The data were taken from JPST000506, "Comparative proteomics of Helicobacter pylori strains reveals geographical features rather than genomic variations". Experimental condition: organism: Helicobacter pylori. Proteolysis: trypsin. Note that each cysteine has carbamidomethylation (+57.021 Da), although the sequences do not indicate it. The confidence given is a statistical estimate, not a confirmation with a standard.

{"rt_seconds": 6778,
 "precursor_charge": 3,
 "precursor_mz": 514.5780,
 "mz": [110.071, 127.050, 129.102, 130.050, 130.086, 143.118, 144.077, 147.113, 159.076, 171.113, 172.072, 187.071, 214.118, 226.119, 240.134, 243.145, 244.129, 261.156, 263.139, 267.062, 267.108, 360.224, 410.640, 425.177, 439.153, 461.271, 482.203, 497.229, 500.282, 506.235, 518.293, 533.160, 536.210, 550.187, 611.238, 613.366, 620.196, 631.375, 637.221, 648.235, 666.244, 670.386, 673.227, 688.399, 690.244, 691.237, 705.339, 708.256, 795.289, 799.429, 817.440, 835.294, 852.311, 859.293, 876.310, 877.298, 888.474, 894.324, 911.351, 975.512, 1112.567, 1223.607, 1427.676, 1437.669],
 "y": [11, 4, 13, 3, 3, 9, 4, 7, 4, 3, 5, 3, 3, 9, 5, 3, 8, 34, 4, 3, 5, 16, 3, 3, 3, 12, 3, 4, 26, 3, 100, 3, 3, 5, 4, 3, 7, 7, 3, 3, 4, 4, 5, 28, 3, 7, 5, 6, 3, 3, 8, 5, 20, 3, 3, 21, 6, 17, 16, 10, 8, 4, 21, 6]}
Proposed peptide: NGEEHSAEGLGTVNK
Estimated probability: 99%
PTMs: none; Chemical formula: C62H100N20O26; Monoisotopic mass: 1540.7118 Da; Share of listed intensity explained: 75%; Cleavages seen: 13 of 14; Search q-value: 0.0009; Precursor neutral mass: 1540.712 Da
Fragment annotation:
immonium H 110.071
y1-H2O+ 129.102
y1-NH3+ 130.086
GL-CO internal 143.118
a2+ 144.077
y1+ 147.113
SA internal 159.076
GL internal 171.113
b2+ 172.072
GE internal 187.071
VN internal 214.118
y2-H2O+ 243.145
y2-NH3+ 244.129
y2+ 261.156
EH internal 267.108
y3+ 360.224
EHSA internal 425.177
y4+ 461.271
y5-H2O+ 500.282
y5+ 518.293
b5-NH3+ 550.187
y6-H2O+ 613.366
y6+ 631.375
b6-NH3+ 637.221
y7-H2O+ 670.386
y7+ 688.399
y14-H2O++ 705.339
b7-NH3+ 708.256
y8-H2O+ 799.429
y8+ 817.440
y9+ 888.474
b9-NH3+ 894.324
b9+ 911.351
y10+ 975.512
y11+ 1112.567
y12-H2O+ 1223.607
y14+ 1427.676